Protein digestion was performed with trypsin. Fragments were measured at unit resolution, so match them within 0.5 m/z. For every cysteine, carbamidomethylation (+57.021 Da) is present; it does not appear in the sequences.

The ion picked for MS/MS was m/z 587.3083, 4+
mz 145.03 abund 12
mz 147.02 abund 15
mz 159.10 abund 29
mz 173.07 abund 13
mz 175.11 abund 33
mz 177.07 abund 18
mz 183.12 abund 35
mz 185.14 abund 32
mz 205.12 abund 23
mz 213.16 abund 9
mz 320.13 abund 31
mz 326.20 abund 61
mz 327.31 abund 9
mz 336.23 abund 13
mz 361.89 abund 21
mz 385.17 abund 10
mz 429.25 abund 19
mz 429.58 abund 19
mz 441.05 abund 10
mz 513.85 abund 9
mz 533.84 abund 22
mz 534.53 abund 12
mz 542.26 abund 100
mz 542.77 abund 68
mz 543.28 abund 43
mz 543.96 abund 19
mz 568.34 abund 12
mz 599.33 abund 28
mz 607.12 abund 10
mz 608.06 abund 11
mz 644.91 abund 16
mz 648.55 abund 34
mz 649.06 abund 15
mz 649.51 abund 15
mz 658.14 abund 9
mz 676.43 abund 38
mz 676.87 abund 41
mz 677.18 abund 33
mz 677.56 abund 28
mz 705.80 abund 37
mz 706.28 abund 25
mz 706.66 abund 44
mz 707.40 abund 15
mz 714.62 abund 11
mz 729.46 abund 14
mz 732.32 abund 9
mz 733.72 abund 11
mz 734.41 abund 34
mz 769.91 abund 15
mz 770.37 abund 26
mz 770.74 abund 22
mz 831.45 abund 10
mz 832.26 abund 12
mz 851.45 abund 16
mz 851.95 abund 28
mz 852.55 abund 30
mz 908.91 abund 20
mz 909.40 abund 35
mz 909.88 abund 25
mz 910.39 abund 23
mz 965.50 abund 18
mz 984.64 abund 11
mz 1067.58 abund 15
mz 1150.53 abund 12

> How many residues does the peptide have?
The peptide is 21 residues long.

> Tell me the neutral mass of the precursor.
It comes to 2345.204 Da, via (m/z − 1.00728) × 4.

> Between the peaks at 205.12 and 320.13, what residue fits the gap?
The distance between the peaks is 115.01, which fits the residue mass of aspartate (D), 115.03.

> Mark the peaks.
[(175.11, "y1+ +R"), (336.23, "y6++"), (429.25, "y8++ +AD"), (542.26, "y10++ +PE"), (599.33, "y11++ +I"), (648.55, "y12++ +V"), (705.80, "y13++ +D"), (770.37, "y14++ +K"), (513.85, "y14+++"), (851.95, "y15++ +Y"), (909.40, "y16++ +D"), (965.50, "y17++ +L"), (676.43, "y18+++ +P"), (205.12, "b2+ +FG"), (320.13, "b3+ +D"), (1150.53, "b10+"), (177.07, "a2+")]

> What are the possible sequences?
FGDPLDYKDVIPEADRAGVIR
Estimated probability: 0.99

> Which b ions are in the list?
b2, b3 and b10.